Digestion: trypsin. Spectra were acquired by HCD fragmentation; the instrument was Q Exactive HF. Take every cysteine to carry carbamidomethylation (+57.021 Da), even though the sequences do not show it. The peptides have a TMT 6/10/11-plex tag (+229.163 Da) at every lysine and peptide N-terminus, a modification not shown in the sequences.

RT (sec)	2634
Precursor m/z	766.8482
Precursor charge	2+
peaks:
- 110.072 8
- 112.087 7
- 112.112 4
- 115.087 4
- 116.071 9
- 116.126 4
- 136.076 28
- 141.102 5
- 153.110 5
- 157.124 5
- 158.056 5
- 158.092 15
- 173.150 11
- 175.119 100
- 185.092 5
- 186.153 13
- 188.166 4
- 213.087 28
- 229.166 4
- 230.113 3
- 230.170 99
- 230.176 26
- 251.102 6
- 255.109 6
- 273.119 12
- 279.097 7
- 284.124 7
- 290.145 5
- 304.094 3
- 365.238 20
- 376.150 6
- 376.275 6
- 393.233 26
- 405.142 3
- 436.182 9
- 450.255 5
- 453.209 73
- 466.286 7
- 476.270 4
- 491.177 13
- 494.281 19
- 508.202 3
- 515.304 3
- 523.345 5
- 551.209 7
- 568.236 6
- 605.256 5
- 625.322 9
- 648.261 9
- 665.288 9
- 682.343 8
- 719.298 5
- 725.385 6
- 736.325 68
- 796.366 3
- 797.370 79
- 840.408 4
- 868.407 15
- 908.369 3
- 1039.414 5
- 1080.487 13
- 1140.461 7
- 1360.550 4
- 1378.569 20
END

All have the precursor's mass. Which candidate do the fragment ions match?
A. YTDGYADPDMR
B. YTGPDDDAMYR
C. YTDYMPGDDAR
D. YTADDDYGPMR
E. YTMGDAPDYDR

Candidate E: YTMGDAPDYDR.

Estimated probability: 99%
Assignments: 175.119 -> y1, 290.145 -> y2, 453.209 -> y3, 568.236 -> y4, 665.288 -> y5, 736.325 -> y6, 908.369 -> y8, 1039.414 -> y9, 1140.461 -> y10, 393.233 -> b1, 494.281 -> b2, 625.322 -> b3, 682.343 -> b4, 797.370 -> b5, 868.407 -> b6, 1080.487 -> b8, 158.092 -> y1-NH3, 273.119 -> y2-NH3, 436.182 -> y3-NH3, 551.209 -> y4-NH3, 648.261 -> y5-NH3, 719.298 -> y6-NH3, 476.270 -> b2-H2O, 365.238 -> a1, 466.286 -> a2, 840.408 -> a6, 185.092 -> int. PD-CO, 213.087 -> int. PD, 251.102 -> int. DY-CO, 279.097 -> int. DY, 284.124 -> int. DAP, 304.094 -> int. MGD, 376.150 -> int. PDY, 405.142 -> int. TMGD, 491.177 -> int. PDYD, 112.087 -> imm. R-NH3, 136.076 -> imm. Y, 230.170 -> intact tag